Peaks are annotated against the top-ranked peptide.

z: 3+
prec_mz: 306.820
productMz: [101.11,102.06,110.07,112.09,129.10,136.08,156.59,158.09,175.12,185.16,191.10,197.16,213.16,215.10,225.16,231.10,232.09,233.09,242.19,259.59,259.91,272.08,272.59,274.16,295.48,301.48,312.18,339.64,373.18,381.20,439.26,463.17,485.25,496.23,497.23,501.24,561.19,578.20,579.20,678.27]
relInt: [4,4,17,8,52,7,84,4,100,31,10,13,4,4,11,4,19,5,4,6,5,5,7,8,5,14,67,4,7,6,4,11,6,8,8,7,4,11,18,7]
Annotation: y1 175.12, y2 312.18, y2 2+ 156.59, y3 463.17, y3 2+ 232.09, y4 578.20, b2 242.19, y1-NH3 158.09, b2-NH3 225.16, b4-NH3 439.26, a1 101.11, internal LV-CO 185.16, internal LV 213.16, internal VD 215.10, immonium H 110.07, immonium R-NH3 112.09
Top candidate: KLVDC[Trioxidation]HR (high)
Formula: C36H63N13O13S
Monoisotopic mass: 917.4389 Da
Matched intensity: 63%
Organism: Homo sapiens

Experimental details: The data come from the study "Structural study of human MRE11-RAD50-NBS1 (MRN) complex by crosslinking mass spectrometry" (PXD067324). The sample material stems from Homo sapiens. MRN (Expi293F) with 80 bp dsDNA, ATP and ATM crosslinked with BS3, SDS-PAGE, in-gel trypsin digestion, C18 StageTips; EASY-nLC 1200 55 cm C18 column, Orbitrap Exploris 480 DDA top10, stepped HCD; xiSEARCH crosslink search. Sample details: material: purified recombinant MRN complex with ATM and DNA; strain: Expi293F (expression host); treatment: BS3 crosslinking with 80 bp dsDNA, ATP and ATM; extract: in-gel trypsin digest. The proteins were cleaved with trypsin. For these measurements the instrument was Orbitrap Exploris 480. Fragment m/z values are singly charged equivalents where a charge could be assigned, and as recorded otherwise.